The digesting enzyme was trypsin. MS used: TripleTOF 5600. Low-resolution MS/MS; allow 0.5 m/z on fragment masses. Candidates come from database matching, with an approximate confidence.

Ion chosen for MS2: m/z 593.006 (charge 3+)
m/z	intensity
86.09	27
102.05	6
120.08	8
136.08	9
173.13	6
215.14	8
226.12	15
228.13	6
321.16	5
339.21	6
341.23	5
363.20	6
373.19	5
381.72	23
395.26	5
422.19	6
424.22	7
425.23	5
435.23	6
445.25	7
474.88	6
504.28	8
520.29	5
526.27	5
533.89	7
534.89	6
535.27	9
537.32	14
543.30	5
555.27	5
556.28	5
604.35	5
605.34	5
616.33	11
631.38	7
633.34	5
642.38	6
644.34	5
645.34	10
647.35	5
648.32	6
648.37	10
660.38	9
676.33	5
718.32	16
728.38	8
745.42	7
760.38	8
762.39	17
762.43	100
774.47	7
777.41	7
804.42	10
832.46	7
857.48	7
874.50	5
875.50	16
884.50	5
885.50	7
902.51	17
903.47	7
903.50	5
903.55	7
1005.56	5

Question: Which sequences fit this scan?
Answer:
1. VGLGLGYLELPQINYK 90%
2. LGHNLFGIYQKYPVK 5%

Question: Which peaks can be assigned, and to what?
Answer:
424.22  y3
537.32  y4
762.43  y6
381.72  y6^2+
875.50  y7
660.38  b7
902.51  b9
520.29  y4-17
647.35  y5-18
648.37  y5-17
857.48  y7-18
642.38  b7-18
884.50  b9-18
86.09  L/I immonium
136.08  Y immonium
903.47  b9 13C